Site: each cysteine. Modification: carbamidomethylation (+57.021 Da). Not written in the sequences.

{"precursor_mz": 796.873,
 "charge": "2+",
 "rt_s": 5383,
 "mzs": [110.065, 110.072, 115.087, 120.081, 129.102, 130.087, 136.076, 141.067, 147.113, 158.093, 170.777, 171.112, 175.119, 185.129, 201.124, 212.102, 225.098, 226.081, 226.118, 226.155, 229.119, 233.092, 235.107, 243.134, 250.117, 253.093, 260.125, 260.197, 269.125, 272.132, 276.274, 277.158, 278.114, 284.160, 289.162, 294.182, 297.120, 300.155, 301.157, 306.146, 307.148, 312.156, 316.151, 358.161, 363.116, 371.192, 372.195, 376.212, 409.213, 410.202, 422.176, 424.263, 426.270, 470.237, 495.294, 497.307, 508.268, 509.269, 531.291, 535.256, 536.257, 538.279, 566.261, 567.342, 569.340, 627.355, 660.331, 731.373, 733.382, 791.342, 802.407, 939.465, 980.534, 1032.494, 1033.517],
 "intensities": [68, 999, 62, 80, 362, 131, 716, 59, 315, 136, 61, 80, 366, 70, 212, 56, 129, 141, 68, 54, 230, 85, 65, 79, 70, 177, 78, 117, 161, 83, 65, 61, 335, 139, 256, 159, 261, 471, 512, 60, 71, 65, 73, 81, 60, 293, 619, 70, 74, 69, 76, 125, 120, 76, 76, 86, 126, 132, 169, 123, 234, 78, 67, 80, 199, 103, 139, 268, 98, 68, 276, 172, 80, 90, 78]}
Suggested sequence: [-17.0265]-QNALEDHAAELENR - 99%
Theoretical neutral mass: 1591.7227 Da
Share of listed intensity explained: 30%
Cleavages seen: 10 of 13
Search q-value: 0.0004
Source protein: Uncharacterized protein (CHLRE_06g272350v5, A0A2K3DNE6)
Location: 178-191
Measured neutral mass: 1591.731 Da
Interpreted peaks:
mz,ion
110.072,H immonium
158.093,y1-NH3
175.119,y1
226.081,b2
269.125,a3
272.132,y2-NH3
289.162,y2
297.120,b3
358.161,internal LED
410.202,b4
470.237,y8++
531.291,y4
660.331,y5
731.373,y6
791.342,b7
802.407,y7
939.465,y8

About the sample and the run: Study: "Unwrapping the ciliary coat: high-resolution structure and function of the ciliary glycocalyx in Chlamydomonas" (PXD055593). Sample organism: Chlamydomonas reinhardtii. Digestion: trypsin. Note that the data were acquired on Q Exactive HF with HCD fragmentation.